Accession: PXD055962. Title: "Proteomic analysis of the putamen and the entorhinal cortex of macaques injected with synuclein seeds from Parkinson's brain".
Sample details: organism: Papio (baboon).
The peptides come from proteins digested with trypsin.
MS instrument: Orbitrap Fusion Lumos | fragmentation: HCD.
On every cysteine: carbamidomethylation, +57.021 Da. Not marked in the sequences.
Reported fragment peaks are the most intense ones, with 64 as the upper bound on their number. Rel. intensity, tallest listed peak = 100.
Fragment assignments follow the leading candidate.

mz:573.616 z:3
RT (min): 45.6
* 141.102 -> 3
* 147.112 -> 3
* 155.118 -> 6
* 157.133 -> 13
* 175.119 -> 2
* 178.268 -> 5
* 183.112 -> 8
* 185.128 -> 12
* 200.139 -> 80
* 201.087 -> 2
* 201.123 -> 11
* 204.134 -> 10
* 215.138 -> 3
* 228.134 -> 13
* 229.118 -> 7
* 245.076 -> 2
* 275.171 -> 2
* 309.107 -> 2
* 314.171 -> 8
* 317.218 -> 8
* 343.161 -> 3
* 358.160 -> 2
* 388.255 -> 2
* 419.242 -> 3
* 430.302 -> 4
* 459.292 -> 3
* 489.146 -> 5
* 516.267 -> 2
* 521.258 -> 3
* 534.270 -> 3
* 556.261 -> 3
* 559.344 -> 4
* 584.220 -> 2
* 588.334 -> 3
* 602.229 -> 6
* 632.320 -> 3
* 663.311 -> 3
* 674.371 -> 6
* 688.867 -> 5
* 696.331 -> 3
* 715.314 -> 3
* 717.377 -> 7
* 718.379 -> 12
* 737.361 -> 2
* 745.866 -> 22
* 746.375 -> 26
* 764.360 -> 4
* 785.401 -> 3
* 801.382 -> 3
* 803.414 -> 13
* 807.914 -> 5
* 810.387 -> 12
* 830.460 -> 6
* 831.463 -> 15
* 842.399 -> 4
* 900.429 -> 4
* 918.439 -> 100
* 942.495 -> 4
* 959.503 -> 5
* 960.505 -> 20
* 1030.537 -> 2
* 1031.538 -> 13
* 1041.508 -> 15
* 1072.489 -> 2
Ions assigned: y1 = 175.119; y3 = 419.242; y4 = 534.270; y5 = 663.311; y6 = 764.360; y11^2 = 696.331; y12^2 = 745.866; y13^2 = 810.387; b2 = 229.118; b7 = 842.399; y13-H2O^2 = 801.382; a2 = 201.123
Matches: {"VEVERDNLTEDIMR": "90%"}
Modifications: none | Molecular formula: C70H119N21O27S | Monoisotopic mass: 1717.8305 Da | Share of listed intensity explained: 13% | Cleavages seen: 9 of 13 | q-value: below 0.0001 | Source protein: Vimentin (VIM, A0A2I3MND3) | Neutral mass: 1717.826 Da | Order taken from the database: E4-N7, I12-M13
Another precursor seems to contribute: LAELEEALQK, 2+, precursor 572.32. Ions: y1 = 147.112; b2 = 185.128; y2 = 275.171; b3 = 314.171; y3 = 388.255; y4 = 459.292; y5 = 588.334; y6 = 717.377; y7 = 830.460; y8 = 959.503; y9 = 1030.537